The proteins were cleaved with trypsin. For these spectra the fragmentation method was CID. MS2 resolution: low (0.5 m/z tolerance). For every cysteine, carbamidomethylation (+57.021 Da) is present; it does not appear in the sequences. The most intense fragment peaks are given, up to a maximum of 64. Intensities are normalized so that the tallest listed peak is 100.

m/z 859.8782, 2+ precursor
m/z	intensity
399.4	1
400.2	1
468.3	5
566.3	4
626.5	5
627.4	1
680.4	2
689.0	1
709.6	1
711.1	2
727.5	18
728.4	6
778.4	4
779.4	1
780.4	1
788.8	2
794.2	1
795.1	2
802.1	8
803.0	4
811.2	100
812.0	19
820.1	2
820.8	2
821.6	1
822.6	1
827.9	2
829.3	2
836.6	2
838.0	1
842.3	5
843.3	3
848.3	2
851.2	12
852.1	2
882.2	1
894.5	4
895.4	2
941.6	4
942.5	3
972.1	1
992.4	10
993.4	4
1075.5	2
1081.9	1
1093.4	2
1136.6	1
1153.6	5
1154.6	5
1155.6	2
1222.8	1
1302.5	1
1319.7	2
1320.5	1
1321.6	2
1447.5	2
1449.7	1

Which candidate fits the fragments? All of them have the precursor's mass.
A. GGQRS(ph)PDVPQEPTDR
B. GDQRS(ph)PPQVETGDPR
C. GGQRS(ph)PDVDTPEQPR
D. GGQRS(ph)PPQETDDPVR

Select C (GGQRS(ph)PDVDTPEQPR). Ion types: b and y; matched: 8 for A, 2 for B, 14 for C and 5 for D.

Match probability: 0.99
Ion assignments: 468.3 = b5-H3PO4, 566.3 = b5, 626.5 = y5, 627.4 = y5 iso1, 680.4 = b7-H3PO4, 727.5 = y6, 728.4 = y6 iso1, 778.4 = b7, 779.4 = b8-H3PO4, 811.2 = precursor-H3PO4 2+, 842.3 = y7, 843.3 = y7 iso1, 851.2 = precursor-H2O 2+, 894.5 = b9-H3PO4, 895.4 = b9-H3PO4 iso1, 941.6 = y8, 992.4 = b9, 993.4 = b9 iso1, 1093.4 = b10, 1153.6 = y10